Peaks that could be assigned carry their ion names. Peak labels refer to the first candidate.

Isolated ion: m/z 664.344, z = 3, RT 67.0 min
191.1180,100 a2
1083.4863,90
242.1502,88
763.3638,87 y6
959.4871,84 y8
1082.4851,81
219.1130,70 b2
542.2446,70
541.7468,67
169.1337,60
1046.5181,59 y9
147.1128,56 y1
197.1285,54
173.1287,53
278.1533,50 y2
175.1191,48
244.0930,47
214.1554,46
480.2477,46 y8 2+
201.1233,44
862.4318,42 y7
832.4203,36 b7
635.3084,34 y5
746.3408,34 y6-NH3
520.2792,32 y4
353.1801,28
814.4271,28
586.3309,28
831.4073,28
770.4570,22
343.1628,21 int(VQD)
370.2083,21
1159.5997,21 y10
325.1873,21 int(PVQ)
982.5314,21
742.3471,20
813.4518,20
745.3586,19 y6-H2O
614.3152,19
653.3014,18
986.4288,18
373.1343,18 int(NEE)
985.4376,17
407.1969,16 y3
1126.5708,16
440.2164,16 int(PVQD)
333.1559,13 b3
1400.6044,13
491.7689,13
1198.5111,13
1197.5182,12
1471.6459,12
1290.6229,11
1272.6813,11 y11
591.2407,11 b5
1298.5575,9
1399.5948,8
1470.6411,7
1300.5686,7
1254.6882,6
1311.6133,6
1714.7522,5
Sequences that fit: {"FANEEKLLSPVQDLEMK": "very high"}
PTMs: none
Molecular formula: C88H143N21O29S
Intensity explained: 43%
Cleavages seen: 14 of 16
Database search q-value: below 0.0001
Source protein: Lysine-specific demethylase 5B (Kdm5b, Q80Y84)
Species: Mus musculus
Precursor neutral mass: 1990.010 Da
Stretches of unproven order: F1-A2

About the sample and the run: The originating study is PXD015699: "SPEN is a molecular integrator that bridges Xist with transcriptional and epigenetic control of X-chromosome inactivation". This one is from Mus musculus. Nuclear extracts from 50 million cells, sonication and Benzonase digestion, overnight GFP-trap magnetic agarose immunoprecipitation, five washes. Proteins were digested with trypsin. Acquired on Q Exactive HF-X with HCD.